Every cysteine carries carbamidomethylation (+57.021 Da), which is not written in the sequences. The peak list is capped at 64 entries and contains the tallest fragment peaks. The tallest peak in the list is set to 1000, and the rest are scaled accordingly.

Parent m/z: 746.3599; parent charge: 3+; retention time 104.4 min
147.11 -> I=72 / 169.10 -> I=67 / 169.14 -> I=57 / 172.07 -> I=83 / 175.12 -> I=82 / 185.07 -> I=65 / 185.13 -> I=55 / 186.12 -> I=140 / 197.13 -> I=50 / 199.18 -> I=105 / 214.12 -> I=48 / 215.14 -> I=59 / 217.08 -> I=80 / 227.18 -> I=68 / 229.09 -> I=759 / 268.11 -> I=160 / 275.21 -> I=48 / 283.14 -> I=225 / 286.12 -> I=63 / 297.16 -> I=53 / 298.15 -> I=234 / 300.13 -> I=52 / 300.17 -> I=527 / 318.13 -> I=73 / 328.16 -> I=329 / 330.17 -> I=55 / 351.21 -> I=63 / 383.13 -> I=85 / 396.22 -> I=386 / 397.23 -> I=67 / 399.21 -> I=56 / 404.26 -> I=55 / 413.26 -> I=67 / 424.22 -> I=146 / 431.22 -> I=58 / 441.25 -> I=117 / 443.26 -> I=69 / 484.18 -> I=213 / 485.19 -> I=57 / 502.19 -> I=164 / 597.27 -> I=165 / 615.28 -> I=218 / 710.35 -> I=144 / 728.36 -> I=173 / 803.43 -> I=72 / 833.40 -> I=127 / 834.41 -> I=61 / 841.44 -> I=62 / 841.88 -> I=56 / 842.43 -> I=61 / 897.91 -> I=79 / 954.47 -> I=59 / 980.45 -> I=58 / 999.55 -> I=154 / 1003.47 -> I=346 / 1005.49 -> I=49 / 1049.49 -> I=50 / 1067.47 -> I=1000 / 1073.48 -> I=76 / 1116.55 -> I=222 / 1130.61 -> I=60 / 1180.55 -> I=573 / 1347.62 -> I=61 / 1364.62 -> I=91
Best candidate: GGNVLITDTWISM[+15.9949]GQEDEKK
Assignment confidence: high
Mods: oxidation on M13
Matched intensity: 48%
Bond coverage: 10 of 19
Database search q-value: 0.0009
Measured neutral mass: 2236.058 Da
Order not shown by the fragments: G1-N3, I6-W10, G14-D17
Ion assignments:
| m/z | ion |
|---|---|
| 1067.47 | y9 |
| 229.09 | b3 |
| 1180.55 | y10 |
| 300.17 | a4 |
| 1003.47 | y9-64 |
| 328.16 | b4 |
| 1116.55 | y10-64 |
| 424.22 | b5-17 |
| 833.40 | y7 |
| 441.25 | b5 |
| 318.13 | internal TDT |
| 147.11 | y1 |
| 980.45 | y8 |
| 404.26 | y3 |
| 275.21 | y2 |

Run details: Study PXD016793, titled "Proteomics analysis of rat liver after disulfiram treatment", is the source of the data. Sampled organism(s): Rattus norvegicus. The sample: strain: Sprague-Dawley; material: liver; treatment: none (standard diet alone); dose: 0 mg/kg body weight; medium: standard diet; time: 12 weeks. Enzymatic digestion was performed using trypsin. Instrument and fragmentation method: Q Exactive, HCD.